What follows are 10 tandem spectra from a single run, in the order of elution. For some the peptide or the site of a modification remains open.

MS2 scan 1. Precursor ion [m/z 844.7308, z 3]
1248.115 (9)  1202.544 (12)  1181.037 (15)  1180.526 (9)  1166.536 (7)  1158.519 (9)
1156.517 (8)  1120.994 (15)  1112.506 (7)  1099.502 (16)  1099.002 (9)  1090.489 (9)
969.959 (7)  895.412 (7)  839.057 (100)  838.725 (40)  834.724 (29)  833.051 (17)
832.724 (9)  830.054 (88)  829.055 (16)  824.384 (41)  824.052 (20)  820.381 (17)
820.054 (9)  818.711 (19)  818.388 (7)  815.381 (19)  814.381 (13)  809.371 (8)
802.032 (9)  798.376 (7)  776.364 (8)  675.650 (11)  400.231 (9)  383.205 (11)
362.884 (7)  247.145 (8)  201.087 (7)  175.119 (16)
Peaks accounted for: none made
Peptide call: unknown
Measured neutral mass: 2531.171 Da

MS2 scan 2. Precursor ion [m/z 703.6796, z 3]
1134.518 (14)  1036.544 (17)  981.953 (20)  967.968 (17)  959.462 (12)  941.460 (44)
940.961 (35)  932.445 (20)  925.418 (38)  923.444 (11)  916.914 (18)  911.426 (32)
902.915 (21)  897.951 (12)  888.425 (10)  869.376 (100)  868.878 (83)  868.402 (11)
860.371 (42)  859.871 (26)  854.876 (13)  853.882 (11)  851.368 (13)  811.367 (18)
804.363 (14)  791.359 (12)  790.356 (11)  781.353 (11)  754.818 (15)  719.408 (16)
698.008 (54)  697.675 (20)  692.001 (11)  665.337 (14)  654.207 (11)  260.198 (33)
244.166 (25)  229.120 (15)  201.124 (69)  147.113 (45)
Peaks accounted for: y1 +K = 147.113, y2 +L = 260.198, y16++ = 940.961, y17+++ +L = 665.337, b2 +DL = 229.120, b6 = 654.207, b14++ = 804.363, b15++ +E = 868.878, b16++ +I = 925.418, b17++ +L = 981.953, y12-H2O++ = 719.408, y16-NH3++ = 932.445, b15-H2O++ = 859.871, b15-NH3++ = 860.371, b16-NH3++ = 916.914, a2 = 201.124, parent-H2O+++ = 697.675, parent-NH3+++ = 698.008, b15++ isotope = 869.376, y16++ isotope = 941.460
Peptide call: DLSGNEESKRPENLEILK + a calcium ion in place of two protons (+37.947 Da) (site open) [40%]; alternatively something unlisted [60%]
Measured neutral mass: 2108.017 Da

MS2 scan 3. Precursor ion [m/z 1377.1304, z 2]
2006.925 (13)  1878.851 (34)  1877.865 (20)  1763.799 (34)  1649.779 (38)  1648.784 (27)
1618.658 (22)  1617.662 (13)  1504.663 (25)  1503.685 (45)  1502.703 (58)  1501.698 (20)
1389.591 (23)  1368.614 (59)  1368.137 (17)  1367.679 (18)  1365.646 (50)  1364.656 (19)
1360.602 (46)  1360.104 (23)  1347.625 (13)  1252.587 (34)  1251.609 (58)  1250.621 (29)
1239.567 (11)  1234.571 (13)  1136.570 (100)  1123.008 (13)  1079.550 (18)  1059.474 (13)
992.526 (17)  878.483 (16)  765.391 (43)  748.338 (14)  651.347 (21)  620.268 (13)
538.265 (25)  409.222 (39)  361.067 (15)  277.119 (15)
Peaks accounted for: y3 +SFR = 409.222, y4 +E = 538.265, y5 +L = 651.347, y6 +N = 765.391, y7 +I = 878.483, y8 +N = 992.526, y9 +S = 1079.550, y10 +G = 1136.570, y11 +N(deam) = 1251.609, y12 +N = 1365.646, y13 +H = 1502.703, y14 +F = 1649.779, y15 +N = 1763.799, y16 +N = 1877.865, b2 +FE = 277.119, b5 +SQQ = 620.268, b6 +Q = 748.338, b13 = 1617.662, y11-NH3 = 1234.571, y12-H2O = 1347.625, y19-NH3++ = 1123.008, parent-H2O++ = 1368.137, parent-NH3++ = 1368.614, b13 isotope = 1618.658
Peptide call: FESQQQQNNFHNN(deam)GSNINLESFR [90%]; alternatively FESQQQQNN(deam)FHNNGSNINLESFR [5%]
Mods: deamidation on N13; Theoretical neutral mass: 2752.2226 Da; Taxon: Dictyostelium discoideum; Measured neutral mass: 2752.246 Da

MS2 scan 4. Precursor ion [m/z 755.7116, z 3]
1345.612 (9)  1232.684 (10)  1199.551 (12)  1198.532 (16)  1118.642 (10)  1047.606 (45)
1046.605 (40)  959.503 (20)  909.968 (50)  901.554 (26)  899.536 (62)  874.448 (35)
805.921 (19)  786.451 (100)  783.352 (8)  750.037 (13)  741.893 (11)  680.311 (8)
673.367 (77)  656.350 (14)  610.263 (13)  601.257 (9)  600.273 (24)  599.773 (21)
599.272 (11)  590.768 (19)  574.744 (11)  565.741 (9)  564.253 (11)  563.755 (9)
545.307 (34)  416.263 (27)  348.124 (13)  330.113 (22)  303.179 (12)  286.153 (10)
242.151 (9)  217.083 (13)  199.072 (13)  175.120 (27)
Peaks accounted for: none made
Peptide call: unknown
Measured neutral mass: 2264.113 Da

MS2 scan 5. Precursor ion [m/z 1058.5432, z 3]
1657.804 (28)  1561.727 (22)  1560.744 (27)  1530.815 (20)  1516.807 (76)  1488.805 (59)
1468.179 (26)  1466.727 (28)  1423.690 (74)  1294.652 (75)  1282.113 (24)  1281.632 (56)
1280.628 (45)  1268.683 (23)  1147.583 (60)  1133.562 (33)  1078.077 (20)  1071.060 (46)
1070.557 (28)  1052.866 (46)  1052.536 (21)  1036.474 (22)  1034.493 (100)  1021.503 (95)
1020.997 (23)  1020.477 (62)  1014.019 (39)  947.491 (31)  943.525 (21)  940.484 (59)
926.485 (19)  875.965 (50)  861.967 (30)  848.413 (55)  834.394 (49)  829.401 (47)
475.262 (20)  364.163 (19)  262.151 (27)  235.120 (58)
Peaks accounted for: y2 +SR = 262.151, y4 +VN = 475.262, y7 +TE(me)E = 848.413, y8 +W = 1034.493, y9 +L = 1147.583, y10 +F = 1294.652, y11 +E = 1423.690, y12 +H = 1560.744, y13 +P = 1657.804, y13++ = 829.401, y24++ = 1466.727, b8 = 943.525, b11 +PVE = 1268.683, b13 +TF = 1516.807, b15++ +PH = 875.965, b16++ +E = 940.484, b17++ +F = 1014.019, b18++ +L = 1070.557, b8-NH3 = 926.485, a13 = 1488.805, parent-H2O+++ = 1052.536, parent-NH3+++ = 1052.866, internal PH = 235.120, internal PHE = 364.163, b18++ isotope = 1071.060
Peptide call: IKELESSRPVETFPHEFLWTE(me)EVNSR [20%]; alternatively IKELESSRPVETFPHEFLWTEE(me)VNSR [20%]; alternatively something unlisted [60%]
Measured neutral mass: 3172.608 Da

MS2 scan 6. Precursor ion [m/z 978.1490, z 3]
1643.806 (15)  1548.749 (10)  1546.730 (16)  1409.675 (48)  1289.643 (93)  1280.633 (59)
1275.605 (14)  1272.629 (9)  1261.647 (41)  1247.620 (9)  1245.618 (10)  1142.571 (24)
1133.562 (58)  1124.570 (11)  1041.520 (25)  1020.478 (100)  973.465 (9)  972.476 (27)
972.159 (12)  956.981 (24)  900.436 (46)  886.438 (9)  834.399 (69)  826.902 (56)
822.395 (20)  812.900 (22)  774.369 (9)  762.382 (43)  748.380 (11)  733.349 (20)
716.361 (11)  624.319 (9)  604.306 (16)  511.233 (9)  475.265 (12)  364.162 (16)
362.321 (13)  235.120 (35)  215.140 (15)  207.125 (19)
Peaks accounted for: y4 = 475.265, y5 +E = 604.306, y6 +E = 733.349, y7 +T = 834.399, y8 +W = 1020.478, y9 +L = 1133.562, y10 +F = 1280.633, y11 +E = 1409.675, y12 +H = 1546.730, y13++ +P = 822.395, b6 = 716.361, b9 +PVE = 1041.520, b10 +T = 1142.571, b11 +F = 1289.643, b13++ +PH = 762.382, b14++ +E = 826.902, b15++ +F = 900.436, b16++ +L = 956.981, b10-H2O = 1124.570, a2 = 215.140, a11 = 1261.647, parent-NH3+++ = 972.476, internal PH-CO = 207.125, internal PH = 235.120, internal PHE = 364.162, internal FPHE = 511.233, internal PHEFL = 624.319
Peptide call: ELE(me)SSRPVETFPHEFLWTEEVNSR [40%]; alternatively E(me)LESSRPVETFPHEFLWTEEVNSR [40%]; alternatively ELESSR(me)PVETFPHEFLWTEEVNSR [5%]; alternatively something unlisted [15%]
Taxon: Dictyostelium discoideum; Measured neutral mass: 2931.425 Da

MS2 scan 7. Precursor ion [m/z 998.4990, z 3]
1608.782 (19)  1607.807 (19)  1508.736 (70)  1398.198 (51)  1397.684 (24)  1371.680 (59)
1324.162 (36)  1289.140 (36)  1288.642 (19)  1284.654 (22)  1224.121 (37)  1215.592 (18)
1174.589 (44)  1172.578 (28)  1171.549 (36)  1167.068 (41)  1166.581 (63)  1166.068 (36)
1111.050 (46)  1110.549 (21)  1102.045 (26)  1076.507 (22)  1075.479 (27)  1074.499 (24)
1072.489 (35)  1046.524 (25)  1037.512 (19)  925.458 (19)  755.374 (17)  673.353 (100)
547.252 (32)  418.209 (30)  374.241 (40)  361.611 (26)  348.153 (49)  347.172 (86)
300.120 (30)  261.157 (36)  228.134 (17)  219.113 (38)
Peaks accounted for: y2 +NK = 261.157, y3 +L = 374.241, y6 +PSD = 673.353, y10 = 1072.489, y11 +V = 1171.549, y12 +L = 1284.654, y13 +S = 1371.680, y14 +H = 1508.736, y15 +V = 1607.807, y17++ +NQ = 925.458, y21++ = 1174.589, y22++ +V = 1224.121, y23++ +E = 1288.642, y24++ +A = 1324.162, y25++ +F = 1397.684, b3 +AQF = 347.172, b4 +A = 418.209, b5 +E = 547.252, b20++ = 1110.549, y19-NH3++ = 1037.512, y21-NH3++ = 1166.068, y22-NH3++ = 1215.592, b20-NH3++ = 1102.045, internal FA = 219.113, internal VQ = 228.134, internal PSD = 300.120, b20++ isotope = 1111.050, y23++ isotope = 1289.140, y25++ isotope = 1398.198
Peptide call: AQFAEVQEQLNQVHSLVD(-h2o)SNTPSDLNK [75%]; alternatively AQFAEVQEQLNQVHSLVDS(-h2o)NTPSDLNK [10%]; alternatively something unlisted [15%]
Taxon: Dictyostelium discoideum; Measured neutral mass: 2992.475 Da

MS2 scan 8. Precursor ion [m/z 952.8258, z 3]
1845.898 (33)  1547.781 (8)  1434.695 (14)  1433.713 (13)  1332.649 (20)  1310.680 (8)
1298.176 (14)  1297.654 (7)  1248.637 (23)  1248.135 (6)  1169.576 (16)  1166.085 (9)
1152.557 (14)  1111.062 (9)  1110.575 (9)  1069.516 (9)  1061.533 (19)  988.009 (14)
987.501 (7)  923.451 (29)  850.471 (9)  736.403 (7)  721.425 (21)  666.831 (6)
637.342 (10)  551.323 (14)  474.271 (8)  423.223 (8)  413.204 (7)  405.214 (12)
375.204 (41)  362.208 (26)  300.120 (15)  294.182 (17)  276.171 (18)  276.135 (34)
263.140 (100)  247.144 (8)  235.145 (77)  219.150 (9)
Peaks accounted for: y2 +FK = 294.182, y3 +E = 423.223, y4 +K = 551.323, y6 +GL = 721.425, y7 +E = 850.471, y9 +W(diox)T = 1169.576, y10 +Y = 1332.649, y10++ = 666.831, y11 +T = 1433.713, y15 = 1845.898, y15++ = 923.451, y16++ +K = 987.501, y18++ +VF = 1110.575, y20++ +FQ = 1248.135, y21++ +V = 1297.654, b2 +VY = 263.140, b3 +V = 362.208, b5 +FQ = 637.342, b6 +V = 736.403, b11 = 1310.680, y2-H2O = 276.171, y3-H2O = 405.214, y9-NH3 = 1152.557, y19-NH3++ = 1166.085, a2 = 235.145, internal VF-CO = 219.150, internal VF = 247.144, internal FQ = 276.135, internal PSD = 300.120, internal VFQ = 375.204, internal PSDL = 413.204, internal VFQV = 474.271, y16++ isotope = 988.009
Peptide call: VYVFQVFKPSDLTYW(diox)TEGLKEFK [90%]
Mods: dioxidation on W15; Theoretical neutral mass: 2855.4422 Da; Taxon: Dictyostelium discoideum; Measured neutral mass: 2855.456 Da

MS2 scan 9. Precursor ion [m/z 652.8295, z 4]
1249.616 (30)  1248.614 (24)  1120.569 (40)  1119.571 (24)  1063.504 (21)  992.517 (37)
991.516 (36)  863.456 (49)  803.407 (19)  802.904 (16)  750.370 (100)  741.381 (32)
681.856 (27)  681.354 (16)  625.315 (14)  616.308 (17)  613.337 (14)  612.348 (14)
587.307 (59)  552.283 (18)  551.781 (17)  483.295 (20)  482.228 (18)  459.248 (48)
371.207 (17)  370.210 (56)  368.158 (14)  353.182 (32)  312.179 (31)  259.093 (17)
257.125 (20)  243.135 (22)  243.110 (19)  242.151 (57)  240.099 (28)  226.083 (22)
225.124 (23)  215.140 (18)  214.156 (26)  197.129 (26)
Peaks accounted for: y2 +HR = 312.179, y3 +F = 459.248, y4 +Q = 587.307, y5 +Y = 750.370, y6 +L = 863.456, y7 +Q = 991.516, y8 +Q = 1119.571, y9 +E = 1248.614, y10++ +L = 681.354, y16++ = 1063.504, b2 +IQ = 242.151, b3 +Q = 370.210, b4 +I = 483.295, b6 +EE = 741.381, y8-NH3++ = 551.781, b2-NH3 = 225.124, b3-NH3 = 353.182, a2 = 214.156, internal IE-CO = 215.140, internal NQ = 243.110, internal IE = 243.135, internal QQ = 257.125, internal EE = 259.093, internal LYQF = 552.283, y10++ isotope = 681.856, y7 isotope = 992.517, y9 isotope = 1249.616
Peptide call: IQQIEELENQLEQQLYQFHR with a sodium ion in place of a proton (+21.982 Da) (unlocalised) [90%]
Taxon: Dictyostelium discoideum; Measured neutral mass: 2607.289 Da

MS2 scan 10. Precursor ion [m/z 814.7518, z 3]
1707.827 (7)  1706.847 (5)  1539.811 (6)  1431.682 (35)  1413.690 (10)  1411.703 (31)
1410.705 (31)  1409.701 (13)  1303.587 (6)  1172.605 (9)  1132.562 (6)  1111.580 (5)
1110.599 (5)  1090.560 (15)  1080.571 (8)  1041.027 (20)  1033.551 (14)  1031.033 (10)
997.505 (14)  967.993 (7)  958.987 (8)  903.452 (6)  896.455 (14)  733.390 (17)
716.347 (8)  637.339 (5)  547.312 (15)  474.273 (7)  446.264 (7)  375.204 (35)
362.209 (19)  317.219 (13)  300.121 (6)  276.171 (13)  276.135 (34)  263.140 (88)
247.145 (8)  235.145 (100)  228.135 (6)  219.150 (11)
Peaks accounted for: y3 +GLK = 317.219, y4 +E = 446.264, y5 +T = 547.312, y6 +W = 733.390, y7 +Y = 896.455, y8 +T = 997.505, y9 +L = 1110.599, y12 +PSD(na) = 1431.682, y12++ = 716.347, y14 +FK = 1706.847, y15++ +V = 903.452, y17++ +FQ = 1041.027, y18++ +V = 1090.560, b2 +VY = 263.140, b3 +V = 362.209, b5 +FQ = 637.339, y16-NH3++ = 958.987, a2 = 235.145, internal VF-CO = 219.150, internal QV = 228.135, internal VF = 247.145, internal FQ = 276.135, internal FK = 276.171, internal VFQ = 375.204, internal VFQV = 474.273
Peptide call: VYVFQVFKPSDLTYWTEGLK + a sodium ion in place of a proton (+21.982 Da) (site open) [90%]
Taxon: Dictyostelium discoideum; Measured neutral mass: 2441.234 Da

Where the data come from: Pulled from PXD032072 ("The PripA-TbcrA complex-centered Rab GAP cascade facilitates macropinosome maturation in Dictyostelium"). The sample under study is from Dictyostelium discoideum. Digestion: trypsin. Mass spectrometer: Q Exactive. Fragmentation method: HCD.